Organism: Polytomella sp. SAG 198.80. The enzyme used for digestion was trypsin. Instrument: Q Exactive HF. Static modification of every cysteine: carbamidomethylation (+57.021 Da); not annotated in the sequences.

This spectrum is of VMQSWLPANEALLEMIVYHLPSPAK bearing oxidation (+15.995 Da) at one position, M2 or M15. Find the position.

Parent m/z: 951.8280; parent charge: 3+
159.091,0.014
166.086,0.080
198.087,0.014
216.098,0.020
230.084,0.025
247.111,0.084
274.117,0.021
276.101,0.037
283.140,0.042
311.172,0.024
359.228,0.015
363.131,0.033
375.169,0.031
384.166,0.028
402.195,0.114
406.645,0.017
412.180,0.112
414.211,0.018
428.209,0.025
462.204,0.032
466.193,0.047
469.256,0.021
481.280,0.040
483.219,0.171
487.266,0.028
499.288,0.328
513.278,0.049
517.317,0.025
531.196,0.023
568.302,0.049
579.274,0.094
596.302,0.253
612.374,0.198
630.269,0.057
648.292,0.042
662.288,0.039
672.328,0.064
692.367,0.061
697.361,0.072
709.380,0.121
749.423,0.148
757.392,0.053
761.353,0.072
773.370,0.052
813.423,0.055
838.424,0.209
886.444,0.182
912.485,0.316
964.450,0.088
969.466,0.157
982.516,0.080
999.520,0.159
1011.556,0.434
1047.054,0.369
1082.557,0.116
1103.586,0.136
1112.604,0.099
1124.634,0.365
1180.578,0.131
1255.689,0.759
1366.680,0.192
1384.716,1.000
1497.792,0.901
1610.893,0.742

The site is M2, and the peptide is written VM(+15.99)QSWLPANEALLEMIVYHLPSPAK. Ion evidence (y11 at 1255.689, y12 at 1384.716 and y13 at 1497.792) fits M2, not M15.

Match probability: 99%
Fragment annotation: 499.288 -> y5; 612.374 -> y6; 749.423 -> y7; 912.485 -> y8; 1011.556 -> y9; 1124.634 -> y10; 1255.689 -> y11; 1384.716 -> y12; 1497.792 -> y13; 1610.893 -> y14; 1047.054 -> y19^2; 1103.586 -> y20^2; 247.111 -> b2; 375.169 -> b3; 462.204 -> b4; 648.292 -> b5; 761.353 -> b6; 481.280 -> y5-18; 311.172 -> b3-64; 630.269 -> b5-18; 697.361 -> b6-64; 198.087 -> internal QS-18; 216.098 -> internal QS; 274.117 -> internal SW; 276.101 -> internal M(+15.99)Q; 283.140 -> internal PAN; 363.131 -> internal M(+15.99)QS; 412.180 -> internal PANE; 414.211 -> internal YHL; 428.209 -> internal NEAL; 483.219 -> internal PANEA; 513.278 -> internal IVYH; 596.302 -> internal PANEAL; 159.091 -> imm(W)